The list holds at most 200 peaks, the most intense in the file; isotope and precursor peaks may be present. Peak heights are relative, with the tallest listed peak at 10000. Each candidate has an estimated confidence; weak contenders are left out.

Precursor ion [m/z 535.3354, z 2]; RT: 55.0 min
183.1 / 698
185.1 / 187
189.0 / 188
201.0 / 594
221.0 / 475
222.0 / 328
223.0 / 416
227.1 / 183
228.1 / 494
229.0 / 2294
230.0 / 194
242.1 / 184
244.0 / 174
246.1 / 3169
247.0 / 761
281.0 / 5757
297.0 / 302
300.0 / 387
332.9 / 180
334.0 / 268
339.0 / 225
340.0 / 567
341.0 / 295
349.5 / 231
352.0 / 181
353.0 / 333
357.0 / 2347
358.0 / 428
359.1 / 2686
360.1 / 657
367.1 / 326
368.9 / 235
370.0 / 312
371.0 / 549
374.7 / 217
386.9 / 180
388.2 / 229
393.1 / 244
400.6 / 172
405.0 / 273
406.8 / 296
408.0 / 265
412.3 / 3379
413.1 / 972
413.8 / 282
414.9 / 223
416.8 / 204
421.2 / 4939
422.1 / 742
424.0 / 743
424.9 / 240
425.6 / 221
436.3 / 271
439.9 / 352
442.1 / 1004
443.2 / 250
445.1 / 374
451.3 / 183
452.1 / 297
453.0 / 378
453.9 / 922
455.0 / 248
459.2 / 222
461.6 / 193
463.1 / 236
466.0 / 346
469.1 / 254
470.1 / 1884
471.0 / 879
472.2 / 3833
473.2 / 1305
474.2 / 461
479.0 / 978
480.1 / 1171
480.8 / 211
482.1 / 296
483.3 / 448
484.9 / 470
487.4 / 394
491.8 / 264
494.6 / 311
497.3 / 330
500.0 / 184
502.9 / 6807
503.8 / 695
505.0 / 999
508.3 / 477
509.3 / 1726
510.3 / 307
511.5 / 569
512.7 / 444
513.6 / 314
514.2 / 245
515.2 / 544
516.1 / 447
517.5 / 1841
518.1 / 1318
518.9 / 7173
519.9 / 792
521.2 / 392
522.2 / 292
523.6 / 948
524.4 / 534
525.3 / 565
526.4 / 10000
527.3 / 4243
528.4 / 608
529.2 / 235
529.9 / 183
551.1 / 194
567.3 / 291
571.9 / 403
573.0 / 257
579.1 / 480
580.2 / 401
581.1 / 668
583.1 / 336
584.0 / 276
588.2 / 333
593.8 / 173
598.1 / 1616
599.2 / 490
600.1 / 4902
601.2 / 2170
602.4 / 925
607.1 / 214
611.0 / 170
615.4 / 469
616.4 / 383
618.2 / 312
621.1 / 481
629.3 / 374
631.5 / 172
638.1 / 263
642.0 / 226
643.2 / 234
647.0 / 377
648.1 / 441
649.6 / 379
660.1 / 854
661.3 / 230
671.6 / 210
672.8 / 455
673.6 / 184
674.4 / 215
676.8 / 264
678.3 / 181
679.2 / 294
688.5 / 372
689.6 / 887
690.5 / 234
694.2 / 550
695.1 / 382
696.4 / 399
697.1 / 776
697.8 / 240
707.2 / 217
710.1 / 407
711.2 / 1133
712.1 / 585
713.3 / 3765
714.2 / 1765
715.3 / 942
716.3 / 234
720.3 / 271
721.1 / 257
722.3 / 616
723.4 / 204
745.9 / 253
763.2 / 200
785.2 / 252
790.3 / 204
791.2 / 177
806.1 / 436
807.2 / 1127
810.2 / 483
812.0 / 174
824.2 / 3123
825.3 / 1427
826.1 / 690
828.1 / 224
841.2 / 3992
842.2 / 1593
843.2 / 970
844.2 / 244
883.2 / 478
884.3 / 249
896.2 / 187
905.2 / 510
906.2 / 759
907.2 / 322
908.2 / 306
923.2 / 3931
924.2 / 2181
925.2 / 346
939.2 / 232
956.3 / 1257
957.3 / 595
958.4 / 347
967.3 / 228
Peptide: LDQLQLLVK [99%]
Molecular formula: C49H88N12O14; Precursor mass error: +1.8 ppm; Backbone bonds with an ion: 7 of 8; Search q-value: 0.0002; Neutral mass: 1068.656 Da
Fragment ions:
526.4  p-H2O++
421.2  y7++
600.1  y5
841.2  y7
472.2  y4
713.3  y6
246.1  y2
824.2  b7
359.1  y3
357.0  b3
229.0  b2
601.2  y5 M+1
470.1  b4
714.2  y6 M+1
598.1  b5
842.2  y7 M+1
825.3  b7 M+1
473.2  y4 M+1
956.3  y8
711.2  b6
442.1  a4
581.1  b5-NH3
360.1  y3 M+1
957.3  y8 M+1
712.1  b6 M+1
340.0  b3-NH3
694.2  b6-NH3
599.2  b5 M+1
358.0  b3 M+1
452.1  b4-H2O
339.0  b3-H2O

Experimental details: Proteins were cut into peptides with trypsin. Fragmentation technique: CID. The fragment scans are low resolution (about ±0.5 m/z).